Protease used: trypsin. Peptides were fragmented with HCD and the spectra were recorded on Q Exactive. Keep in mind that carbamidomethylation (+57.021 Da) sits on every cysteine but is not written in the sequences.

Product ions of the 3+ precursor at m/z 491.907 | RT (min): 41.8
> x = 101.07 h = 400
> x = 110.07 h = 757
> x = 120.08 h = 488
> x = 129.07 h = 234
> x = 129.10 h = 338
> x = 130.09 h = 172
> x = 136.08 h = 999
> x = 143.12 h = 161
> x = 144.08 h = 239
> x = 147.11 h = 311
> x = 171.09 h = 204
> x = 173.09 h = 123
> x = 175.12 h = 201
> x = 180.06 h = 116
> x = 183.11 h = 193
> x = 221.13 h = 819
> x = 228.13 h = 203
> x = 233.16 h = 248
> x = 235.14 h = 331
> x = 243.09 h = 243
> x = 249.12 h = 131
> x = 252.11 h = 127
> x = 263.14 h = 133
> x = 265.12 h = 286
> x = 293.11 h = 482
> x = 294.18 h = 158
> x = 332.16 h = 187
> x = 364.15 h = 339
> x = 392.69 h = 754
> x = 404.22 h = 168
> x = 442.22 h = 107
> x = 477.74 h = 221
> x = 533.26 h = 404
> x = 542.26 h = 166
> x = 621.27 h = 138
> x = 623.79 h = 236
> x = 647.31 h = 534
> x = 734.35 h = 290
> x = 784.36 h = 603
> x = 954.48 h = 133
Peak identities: y1 175.12 | y4 404.22 | y6 647.31 | y7 784.36 | y7^2+ 392.69 | y8^2+ 442.22 | y9 954.48 | y9^2+ 477.74 | y10^2+ 542.26 | y11^2+ 623.79 | b2 129.07 | b3 228.13 | a2 101.07 | int VY-28 235.14 | int HN 252.11 | int VY 263.14 | int YE-28 265.12 | int YE 293.11 | int YEA 364.15 | imm H 110.07 | imm Y 136.08
Proposed peptides:
#1 GAVYEAVHNEAASR 0.99
PTMs: none
Chemical formula: C62H96N20O22
Calculated monoisotopic mass: 1472.7008 Da
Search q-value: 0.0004
Observed mass: 1472.699 Da